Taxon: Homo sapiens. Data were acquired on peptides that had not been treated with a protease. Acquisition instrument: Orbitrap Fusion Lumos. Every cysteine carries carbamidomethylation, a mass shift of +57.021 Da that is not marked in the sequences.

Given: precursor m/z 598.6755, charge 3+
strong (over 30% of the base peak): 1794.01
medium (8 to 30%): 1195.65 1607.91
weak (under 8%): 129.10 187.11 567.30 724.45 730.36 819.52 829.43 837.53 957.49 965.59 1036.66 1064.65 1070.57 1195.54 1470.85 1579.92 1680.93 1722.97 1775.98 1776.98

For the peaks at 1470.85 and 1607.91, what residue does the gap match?
The distance between the peaks is 137.06, which fits the residue mass of histidine (H), 137.06.

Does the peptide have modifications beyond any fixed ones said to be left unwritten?
Modifications to report: none.

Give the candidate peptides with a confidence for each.
1) IQRTPKIQVYSRHPA (prob. 0.99)

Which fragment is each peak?
187.11 is y2 | 567.30 is y5 | 730.36 is y6 | 829.43 is y7 | 957.49 is y8 | 1070.57 is y9 | 1680.93 is y14 | 724.45 is b6 | 837.53 is b7 | 965.59 is b8 | 1064.65 is b9 | 1470.85 is b12 | 1607.91 is b13 | 819.52 is b7-H2O | 1036.66 is a9 | 1579.92 is a13 | 1794.01 is precursor

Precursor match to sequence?
The calculated value is m/z 598.6760, and the resulting error is -0.8 ppm.

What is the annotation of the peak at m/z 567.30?
The peak at m/z 567.30 is assigned to y5, which represents the last 5 residues (SRHPA), charge 1+.

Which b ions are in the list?
b6, b7, b8, b9, b12 and b13.